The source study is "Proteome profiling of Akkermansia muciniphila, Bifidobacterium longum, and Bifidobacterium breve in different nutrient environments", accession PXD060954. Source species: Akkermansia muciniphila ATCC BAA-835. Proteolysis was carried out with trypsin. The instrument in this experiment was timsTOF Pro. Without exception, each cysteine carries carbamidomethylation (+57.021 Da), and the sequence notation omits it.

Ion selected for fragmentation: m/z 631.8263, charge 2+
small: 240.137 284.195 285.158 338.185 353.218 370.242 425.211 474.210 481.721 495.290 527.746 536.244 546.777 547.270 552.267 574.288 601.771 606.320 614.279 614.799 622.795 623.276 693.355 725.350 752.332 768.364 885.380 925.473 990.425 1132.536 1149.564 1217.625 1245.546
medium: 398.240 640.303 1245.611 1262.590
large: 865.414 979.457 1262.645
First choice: LGINPQSQSYR
Conf.: confident, 99%
PTMs: none; Precursor error: -2.7 ppm; Matched intensity: 77%; Backbone bonds with an ion: 8 of 10; Protein match: DNA ligase (ligA, B2UL69); Neutral mass: 1261.638 Da; Order taken from the database: S7-Q8, Y10-R11
Assigned peaks: 1262.645 = parent; 865.414 = y7; 979.457 = y8; 398.240 = b4; 640.303 = y5; 768.364 = y6; 425.211 = y3; 495.290 = b5; 284.195 = b3; 370.242 = a4; 1149.564 = y10; 606.320 = b6-NH3; 546.777 = y9++; 285.158 = int. GIN; 481.721 = y8-NH3++; 338.185 = y2; 1132.536 = y10-NH3; 623.276 = y5-NH3; 536.244 = y4-NH3; 693.355 = b7-NH3; 925.473 = b9